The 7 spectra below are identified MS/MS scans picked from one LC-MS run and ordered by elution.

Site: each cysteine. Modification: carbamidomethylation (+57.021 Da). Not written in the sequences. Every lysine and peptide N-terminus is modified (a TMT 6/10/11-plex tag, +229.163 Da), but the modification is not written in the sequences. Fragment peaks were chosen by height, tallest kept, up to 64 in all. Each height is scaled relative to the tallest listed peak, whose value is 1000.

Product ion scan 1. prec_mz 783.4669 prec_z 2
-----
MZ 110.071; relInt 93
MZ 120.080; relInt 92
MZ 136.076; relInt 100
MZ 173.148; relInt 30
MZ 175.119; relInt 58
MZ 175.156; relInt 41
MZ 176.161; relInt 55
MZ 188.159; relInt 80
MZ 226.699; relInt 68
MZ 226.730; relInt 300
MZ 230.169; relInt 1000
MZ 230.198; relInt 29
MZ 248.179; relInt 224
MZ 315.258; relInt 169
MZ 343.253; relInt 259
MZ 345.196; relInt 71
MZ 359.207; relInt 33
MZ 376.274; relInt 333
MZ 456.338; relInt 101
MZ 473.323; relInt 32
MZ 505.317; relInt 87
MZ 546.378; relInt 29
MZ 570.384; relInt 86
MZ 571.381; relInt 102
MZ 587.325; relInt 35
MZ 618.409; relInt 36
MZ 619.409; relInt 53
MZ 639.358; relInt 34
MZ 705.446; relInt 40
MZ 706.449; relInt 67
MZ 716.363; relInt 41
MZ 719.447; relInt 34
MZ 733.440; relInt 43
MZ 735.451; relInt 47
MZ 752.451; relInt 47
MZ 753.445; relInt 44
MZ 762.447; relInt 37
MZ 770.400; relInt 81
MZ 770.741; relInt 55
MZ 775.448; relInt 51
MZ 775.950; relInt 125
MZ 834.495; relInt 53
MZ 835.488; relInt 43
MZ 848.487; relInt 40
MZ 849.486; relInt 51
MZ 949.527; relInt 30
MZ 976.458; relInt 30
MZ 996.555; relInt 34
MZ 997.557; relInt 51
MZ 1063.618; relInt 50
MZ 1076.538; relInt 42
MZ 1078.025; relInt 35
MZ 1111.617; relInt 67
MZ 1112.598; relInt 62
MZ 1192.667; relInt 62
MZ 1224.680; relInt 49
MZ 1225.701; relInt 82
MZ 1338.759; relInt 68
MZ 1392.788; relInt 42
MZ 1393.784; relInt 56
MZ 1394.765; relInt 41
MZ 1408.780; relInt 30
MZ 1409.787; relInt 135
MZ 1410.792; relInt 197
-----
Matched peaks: {"imm Y": 136.076, "tag ion": 230.169, "a1": 315.258, "b1": 343.253, "y1": 376.274, "b2": 456.338, "y2": 505.317, "b3": 570.384, "a4": 705.446, "y4": 719.447, "b4": 733.440, "y6": 996.555}
Sequence: LLNYNTLEK 0.99
Modifications: only the fixed ones; Error: -2.4 ppm; Explained intensity: 40%

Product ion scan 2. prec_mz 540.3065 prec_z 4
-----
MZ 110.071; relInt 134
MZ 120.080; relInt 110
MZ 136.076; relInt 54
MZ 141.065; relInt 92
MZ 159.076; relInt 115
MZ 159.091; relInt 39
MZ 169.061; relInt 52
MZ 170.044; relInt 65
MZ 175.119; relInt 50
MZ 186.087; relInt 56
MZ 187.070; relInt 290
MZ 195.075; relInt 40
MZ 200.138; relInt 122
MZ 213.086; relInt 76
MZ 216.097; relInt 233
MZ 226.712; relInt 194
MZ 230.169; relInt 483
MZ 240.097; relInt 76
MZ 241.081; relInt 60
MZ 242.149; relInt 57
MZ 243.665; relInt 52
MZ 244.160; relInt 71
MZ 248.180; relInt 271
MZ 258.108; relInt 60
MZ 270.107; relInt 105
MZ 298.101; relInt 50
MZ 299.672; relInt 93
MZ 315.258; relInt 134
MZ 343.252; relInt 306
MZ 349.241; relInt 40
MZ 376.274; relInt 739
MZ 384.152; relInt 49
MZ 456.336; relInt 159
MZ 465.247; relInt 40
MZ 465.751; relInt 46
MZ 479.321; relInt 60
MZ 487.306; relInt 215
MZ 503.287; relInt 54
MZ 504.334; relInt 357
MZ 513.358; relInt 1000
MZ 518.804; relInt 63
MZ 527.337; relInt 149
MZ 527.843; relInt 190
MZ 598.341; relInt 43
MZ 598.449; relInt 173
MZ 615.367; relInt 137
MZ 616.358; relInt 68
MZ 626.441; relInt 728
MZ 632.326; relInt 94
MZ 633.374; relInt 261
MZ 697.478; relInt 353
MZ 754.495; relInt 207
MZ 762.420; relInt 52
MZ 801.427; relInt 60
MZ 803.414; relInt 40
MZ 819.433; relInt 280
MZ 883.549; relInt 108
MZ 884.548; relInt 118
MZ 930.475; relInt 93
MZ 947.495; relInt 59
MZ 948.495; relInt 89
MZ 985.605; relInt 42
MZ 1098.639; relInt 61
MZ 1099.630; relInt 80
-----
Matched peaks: {"internal GE-CO": 159.076, "internal GE-H2O": 169.061, "internal QG": 186.087, "internal GE": 187.070, "internal TN": 216.097, "tag ion": 230.169, "internal EQ-H2O": 240.097, "internal IQ": 242.149, "y2-NH3^2": 244.160, "internal EQ": 258.108, "a1": 315.258, "b1": 343.252, "y1": 376.274, "b2": 456.336, "y6-H2O^2": 465.247, "y6-H2O^2 isotope": 465.751, "y2-NH3": 487.306, "y2": 504.334, "b3": 513.358, "a4": 598.449, "y3-H2O": 615.367, "b4": 626.441, "y3": 633.374, "b5": 697.478, "b6": 754.495, "y4": 762.420, "y5-H2O": 801.427, "y5": 819.433, "b7": 883.549, "b7 isotope": 884.548, "y6-NH3": 930.475, "y6": 947.495, "b9": 1098.639, "b9 isotope": 1099.630}
Sequence: LIGLAGETNIQGEEQK 0.99
Modifications: only the fixed ones; Error: -3.6 ppm; Explained intensity: 74%

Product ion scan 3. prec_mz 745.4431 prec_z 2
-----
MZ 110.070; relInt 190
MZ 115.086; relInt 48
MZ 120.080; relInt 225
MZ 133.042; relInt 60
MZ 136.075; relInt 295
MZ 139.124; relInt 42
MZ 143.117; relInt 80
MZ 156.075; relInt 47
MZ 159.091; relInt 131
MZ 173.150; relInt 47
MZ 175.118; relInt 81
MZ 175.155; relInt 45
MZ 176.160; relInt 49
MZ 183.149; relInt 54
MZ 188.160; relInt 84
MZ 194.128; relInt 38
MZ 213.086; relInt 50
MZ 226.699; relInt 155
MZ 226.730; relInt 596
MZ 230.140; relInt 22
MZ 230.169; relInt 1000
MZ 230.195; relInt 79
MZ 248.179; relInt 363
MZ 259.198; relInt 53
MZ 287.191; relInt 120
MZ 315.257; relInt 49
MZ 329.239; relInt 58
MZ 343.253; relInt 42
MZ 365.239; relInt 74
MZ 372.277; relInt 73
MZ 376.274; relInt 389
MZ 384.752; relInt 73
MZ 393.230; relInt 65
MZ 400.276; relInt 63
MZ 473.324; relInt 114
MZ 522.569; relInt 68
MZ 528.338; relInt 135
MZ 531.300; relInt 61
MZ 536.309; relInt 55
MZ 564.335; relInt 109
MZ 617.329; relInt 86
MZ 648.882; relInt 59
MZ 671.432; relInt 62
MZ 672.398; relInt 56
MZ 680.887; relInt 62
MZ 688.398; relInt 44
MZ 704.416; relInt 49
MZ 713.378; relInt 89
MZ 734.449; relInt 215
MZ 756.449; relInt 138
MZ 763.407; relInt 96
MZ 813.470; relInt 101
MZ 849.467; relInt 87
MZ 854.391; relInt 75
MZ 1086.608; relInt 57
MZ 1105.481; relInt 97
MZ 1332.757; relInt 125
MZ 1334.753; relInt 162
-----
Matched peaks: {"tag ion": 230.169, "a1": 259.198, "b1": 287.191, "a2": 372.277, "y1": 376.274, "b2": 400.276, "b3": 528.338, "y3": 564.335, "y5": 734.449, "b5": 756.449, "b6": 813.470, "y6": 849.467}
Sequence: GLQIDGLGMK 0.99
Modifications: only the fixed ones; Error: -1.6 ppm; Explained intensity: 35%

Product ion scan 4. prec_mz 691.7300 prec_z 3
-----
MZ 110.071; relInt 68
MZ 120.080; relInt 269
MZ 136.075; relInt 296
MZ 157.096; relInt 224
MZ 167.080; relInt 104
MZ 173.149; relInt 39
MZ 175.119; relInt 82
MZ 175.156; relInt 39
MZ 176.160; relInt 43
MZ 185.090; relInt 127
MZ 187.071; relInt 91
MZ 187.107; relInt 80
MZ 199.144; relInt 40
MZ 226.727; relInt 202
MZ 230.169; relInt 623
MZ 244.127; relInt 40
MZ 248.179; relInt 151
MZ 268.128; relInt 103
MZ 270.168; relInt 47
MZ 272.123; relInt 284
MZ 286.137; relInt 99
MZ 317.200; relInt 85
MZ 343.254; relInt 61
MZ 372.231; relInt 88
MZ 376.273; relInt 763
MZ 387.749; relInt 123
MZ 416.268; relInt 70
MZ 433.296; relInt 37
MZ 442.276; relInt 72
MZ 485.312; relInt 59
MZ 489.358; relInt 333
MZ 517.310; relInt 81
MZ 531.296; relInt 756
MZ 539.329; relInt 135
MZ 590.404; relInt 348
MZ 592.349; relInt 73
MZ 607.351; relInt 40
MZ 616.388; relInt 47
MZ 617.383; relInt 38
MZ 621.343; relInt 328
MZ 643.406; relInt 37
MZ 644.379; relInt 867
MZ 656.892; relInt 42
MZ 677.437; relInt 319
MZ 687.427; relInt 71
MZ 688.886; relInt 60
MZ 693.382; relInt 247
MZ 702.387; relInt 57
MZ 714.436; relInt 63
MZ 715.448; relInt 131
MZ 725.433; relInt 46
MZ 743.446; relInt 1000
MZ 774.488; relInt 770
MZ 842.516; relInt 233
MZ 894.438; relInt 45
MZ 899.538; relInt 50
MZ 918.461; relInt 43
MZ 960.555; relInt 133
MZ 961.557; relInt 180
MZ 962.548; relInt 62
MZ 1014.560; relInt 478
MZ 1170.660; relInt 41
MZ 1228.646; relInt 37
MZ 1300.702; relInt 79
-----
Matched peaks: {"internal VG": 157.096, "internal PS-H2O": 167.080, "internal PS": 185.090, "internal GE": 187.071, "internal VV": 199.144, "tag ion": 230.169, "internal VGE-H2O": 268.128, "internal VGD": 272.123, "internal VGE": 286.137, "b1": 317.200, "y1": 376.273, "y5^2": 387.749, "b2": 416.268, "y2": 489.358, "b3": 531.296, "y3": 590.404, "a4": 616.388, "a4 isotope": 617.383, "b4": 644.379, "y4": 677.437, "a5": 715.448, "b5-H2O": 725.433, "b5": 743.446, "y5": 774.488, "b6": 842.516, "b7": 899.538, "y7": 960.555, "b8": 1014.560, "b10": 1170.660}
Sequence: SVDIVVGDVGEPSTLK 0.99
Modifications: only the fixed ones; Error: -4.3 ppm; Explained intensity: 71%

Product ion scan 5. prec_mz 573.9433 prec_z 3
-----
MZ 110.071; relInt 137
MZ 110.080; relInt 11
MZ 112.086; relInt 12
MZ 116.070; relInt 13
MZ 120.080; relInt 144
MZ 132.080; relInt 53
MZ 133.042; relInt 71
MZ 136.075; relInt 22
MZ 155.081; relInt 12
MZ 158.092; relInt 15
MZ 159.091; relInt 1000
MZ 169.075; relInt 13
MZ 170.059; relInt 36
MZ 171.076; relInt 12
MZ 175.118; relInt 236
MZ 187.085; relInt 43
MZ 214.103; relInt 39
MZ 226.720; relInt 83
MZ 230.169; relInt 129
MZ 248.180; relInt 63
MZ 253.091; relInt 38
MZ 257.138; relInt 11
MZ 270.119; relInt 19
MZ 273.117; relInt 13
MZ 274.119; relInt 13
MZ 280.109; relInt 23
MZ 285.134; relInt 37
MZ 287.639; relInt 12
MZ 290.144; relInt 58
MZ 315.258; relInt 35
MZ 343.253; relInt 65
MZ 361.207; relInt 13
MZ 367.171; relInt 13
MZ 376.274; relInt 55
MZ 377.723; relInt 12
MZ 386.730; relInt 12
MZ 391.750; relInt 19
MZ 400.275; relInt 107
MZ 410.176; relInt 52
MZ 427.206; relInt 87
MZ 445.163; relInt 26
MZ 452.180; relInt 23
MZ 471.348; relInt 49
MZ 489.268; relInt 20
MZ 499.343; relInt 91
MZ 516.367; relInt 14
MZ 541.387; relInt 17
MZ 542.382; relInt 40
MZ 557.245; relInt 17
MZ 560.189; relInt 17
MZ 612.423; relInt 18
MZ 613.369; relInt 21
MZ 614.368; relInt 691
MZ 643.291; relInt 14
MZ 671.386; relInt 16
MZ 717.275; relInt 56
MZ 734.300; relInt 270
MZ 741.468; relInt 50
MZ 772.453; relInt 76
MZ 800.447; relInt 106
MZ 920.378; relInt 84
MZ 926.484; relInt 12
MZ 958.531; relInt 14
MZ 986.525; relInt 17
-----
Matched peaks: {"imm H": 110.071, "imm R-NH3": 112.086, "imm F": 120.080, "imm C(cam)": 133.042, "y1-NH3": 158.092, "imm W": 159.091, "y1": 175.118, "y3^2": 214.103, "tag ion": 230.169, "internal HD": 253.091, "internal FH-CO": 257.138, "y2-NH3": 273.117, "internal FH": 285.134, "y4^2": 287.639, "y2": 290.144, "a1": 315.258, "b1": 343.253, "b2": 400.275, "y3-NH3": 410.176, "y3": 427.206, "internal CFH": 445.163, "y6-NH3^2": 452.180, "a3": 471.348, "b3": 499.343, "y4-NH3": 557.245, "internal CFHD": 560.189, "b4": 614.368, "y5-NH3": 717.275, "y5": 734.300, "a5": 772.453, "b5": 800.447, "y6": 920.378, "a6": 958.531, "b6": 986.525}
Sequence: LGVDWWCFHDR 0.99
Modifications: only the fixed ones; Error: -6.4 ppm; Explained intensity: 83%

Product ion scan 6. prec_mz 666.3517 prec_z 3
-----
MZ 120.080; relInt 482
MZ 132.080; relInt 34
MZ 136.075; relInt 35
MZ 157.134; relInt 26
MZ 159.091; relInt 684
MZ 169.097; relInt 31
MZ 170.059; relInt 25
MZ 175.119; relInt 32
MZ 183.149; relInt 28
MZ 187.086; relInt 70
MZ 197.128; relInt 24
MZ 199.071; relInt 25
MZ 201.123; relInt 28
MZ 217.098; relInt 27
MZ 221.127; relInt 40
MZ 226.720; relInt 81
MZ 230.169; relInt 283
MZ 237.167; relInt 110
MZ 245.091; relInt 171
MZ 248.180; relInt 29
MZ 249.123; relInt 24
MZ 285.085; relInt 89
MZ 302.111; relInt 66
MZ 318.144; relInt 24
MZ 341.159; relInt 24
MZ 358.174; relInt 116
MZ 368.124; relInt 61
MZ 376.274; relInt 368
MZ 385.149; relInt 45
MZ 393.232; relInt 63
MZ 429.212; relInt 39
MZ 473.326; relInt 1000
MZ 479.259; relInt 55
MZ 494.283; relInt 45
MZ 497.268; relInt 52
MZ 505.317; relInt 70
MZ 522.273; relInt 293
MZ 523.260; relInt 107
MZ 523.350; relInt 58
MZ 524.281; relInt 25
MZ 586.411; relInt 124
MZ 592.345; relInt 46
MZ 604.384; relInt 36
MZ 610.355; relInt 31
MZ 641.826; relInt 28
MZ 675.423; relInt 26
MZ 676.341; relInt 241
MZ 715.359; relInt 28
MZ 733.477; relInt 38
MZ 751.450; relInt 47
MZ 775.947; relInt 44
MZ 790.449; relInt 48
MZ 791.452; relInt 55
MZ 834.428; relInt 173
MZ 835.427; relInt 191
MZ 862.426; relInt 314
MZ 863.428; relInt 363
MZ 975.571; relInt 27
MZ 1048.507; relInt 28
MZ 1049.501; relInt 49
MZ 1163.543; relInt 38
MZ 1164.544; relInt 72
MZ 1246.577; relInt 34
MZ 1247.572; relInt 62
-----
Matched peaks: {"imm F": 120.080, "imm Y": 136.075, "imm W": 159.091, "internal TF-CO": 221.127, "tag ion": 230.169, "y2^2": 237.167, "internal TF": 249.123, "internal WD": 302.111, "internal PGW": 341.159, "y1": 376.274, "b1": 393.232, "y2": 473.326, "a2": 494.283, "b2": 522.273, "y3": 586.411, "b4": 676.341, "y4": 733.477, "a5": 834.428, "b5": 862.426, "b6": 1048.507, "b8-H2O": 1246.577}
Sequence: YEPGWWDTFLPK 0.99
Modifications: only the fixed ones; Error: -8.4 ppm; Explained intensity: 64%

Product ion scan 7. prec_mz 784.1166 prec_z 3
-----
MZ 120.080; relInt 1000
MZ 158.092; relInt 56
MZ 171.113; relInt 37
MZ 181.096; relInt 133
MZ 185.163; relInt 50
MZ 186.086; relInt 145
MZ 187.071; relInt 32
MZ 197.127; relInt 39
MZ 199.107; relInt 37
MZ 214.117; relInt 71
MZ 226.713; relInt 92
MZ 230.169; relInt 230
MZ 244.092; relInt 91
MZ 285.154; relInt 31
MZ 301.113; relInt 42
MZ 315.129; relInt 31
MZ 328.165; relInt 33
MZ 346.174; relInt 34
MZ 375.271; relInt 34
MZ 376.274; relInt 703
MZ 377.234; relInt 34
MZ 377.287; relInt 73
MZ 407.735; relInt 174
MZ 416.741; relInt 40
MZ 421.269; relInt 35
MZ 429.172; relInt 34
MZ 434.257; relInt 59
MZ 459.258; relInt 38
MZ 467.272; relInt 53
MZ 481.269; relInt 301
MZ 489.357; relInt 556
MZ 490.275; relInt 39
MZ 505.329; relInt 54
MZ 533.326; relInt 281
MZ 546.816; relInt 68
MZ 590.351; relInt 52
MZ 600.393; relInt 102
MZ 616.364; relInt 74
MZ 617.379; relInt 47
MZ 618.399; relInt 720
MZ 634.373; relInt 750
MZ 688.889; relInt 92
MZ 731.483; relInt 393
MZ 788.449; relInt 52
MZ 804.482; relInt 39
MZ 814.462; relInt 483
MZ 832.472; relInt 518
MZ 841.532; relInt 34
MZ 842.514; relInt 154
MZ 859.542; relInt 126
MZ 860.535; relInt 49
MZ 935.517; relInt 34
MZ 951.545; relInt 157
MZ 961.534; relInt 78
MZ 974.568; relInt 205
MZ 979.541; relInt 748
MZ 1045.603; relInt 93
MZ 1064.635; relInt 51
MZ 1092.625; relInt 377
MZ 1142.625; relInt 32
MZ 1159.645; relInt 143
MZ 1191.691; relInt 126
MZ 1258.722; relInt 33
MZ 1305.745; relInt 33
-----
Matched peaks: {"imm F": 120.080, "internal NA-CO": 158.092, "internal TP-CO": 171.113, "internal TP-H2O": 181.096, "internal NA": 186.086, "internal AD": 187.071, "internal TP": 199.107, "internal VN": 214.117, "tag ion": 230.169, "internal DQ": 244.092, "internal VNA": 285.154, "internal NAD": 301.113, "internal ADQ": 315.129, "internal PTF-H2O": 328.165, "internal PTF": 346.174, "y1": 376.274, "b1": 377.234, "y5-H2O^2": 421.269, "internal NADQ": 429.172, "b2": 434.257, "internal PTFL": 459.258, "y2": 489.357, "a3": 505.329, "b3": 533.326, "y3-H2O": 600.393, "b4-H2O": 616.364, "y3": 618.399, "b4": 634.373, "y4": 731.483, "a6": 804.482, "b6-H2O": 814.462, "b6": 832.472, "y5-H2O": 841.532, "y5-NH3": 842.514, "y5": 859.542, "y5 isotope": 860.535, "a7": 951.545, "b7-H2O": 961.534, "y6": 974.568, "b7": 979.541, "y7": 1045.603, "a8": 1064.635, "b8": 1092.625, "y8-NH3": 1142.625, "y8": 1159.645, "b9": 1191.691, "y9": 1258.722, "b10": 1305.745}
Sequence: FGVTPTFLVNADQLEIK 0.99
Modifications: only the fixed ones; Error: -3.0 ppm; Explained intensity: 88%

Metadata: The sample derives from Arabidopsis thaliana. Proteins were subjected to digestion with trypsin. MS instrument: Q Exactive | fragmentation: HCD.